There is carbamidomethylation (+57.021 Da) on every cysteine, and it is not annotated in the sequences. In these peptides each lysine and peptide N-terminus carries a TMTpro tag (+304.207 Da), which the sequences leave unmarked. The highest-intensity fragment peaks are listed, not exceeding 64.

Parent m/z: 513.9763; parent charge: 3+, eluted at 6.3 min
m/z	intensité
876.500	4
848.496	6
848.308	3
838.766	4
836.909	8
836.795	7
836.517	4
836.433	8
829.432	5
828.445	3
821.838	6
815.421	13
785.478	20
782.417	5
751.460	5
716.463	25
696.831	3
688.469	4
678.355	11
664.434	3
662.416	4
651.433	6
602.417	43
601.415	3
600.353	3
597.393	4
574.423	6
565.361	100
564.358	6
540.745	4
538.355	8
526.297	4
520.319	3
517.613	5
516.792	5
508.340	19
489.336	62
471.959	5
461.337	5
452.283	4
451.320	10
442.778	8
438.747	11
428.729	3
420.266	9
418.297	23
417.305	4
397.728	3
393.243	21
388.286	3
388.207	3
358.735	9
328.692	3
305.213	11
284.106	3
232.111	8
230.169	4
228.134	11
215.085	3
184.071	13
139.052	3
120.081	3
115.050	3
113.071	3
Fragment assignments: [(451.32, "y1"), (508.34, "y2"), (565.36, "y3"), (664.43, "y4"), (526.30, "y7++"), (418.30, "b1"), (489.34, "b2"), (602.42, "b3"), (716.46, "b4"), (876.50, "b5"), (461.34, "a2"), (574.42, "a3"), (688.47, "a4"), (848.50, "a5"), (115.05, "internal-GG"), (228.13, "internal-LN"), (305.21, "whole tag")]
Rank 1: LALNCVGGK, secure
Monoisotopic mass: 1538.9100 Da; Precursor error: -1.9 ppm; Explained intensity: 55%; Protein's organism: Homo sapiens; Measured neutral mass: 1538.907 Da; Order not shown by the fragments: none

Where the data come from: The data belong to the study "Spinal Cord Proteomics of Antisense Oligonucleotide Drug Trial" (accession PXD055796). Species sampled: Homo sapiens. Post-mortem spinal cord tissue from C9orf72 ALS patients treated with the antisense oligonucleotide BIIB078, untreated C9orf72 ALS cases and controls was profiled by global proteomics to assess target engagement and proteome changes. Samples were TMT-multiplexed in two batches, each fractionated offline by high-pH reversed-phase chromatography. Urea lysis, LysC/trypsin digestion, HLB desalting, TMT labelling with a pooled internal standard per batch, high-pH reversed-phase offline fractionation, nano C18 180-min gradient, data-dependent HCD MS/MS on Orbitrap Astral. The sample: run type: fraction series; material: spinal cord tissue; extract: high-pH reversed-phase peptide fraction; fraction: 25. enzyme=trypsin. The mass spectrometer used was Orbitrap Astral, with HCD as the fragmentation method.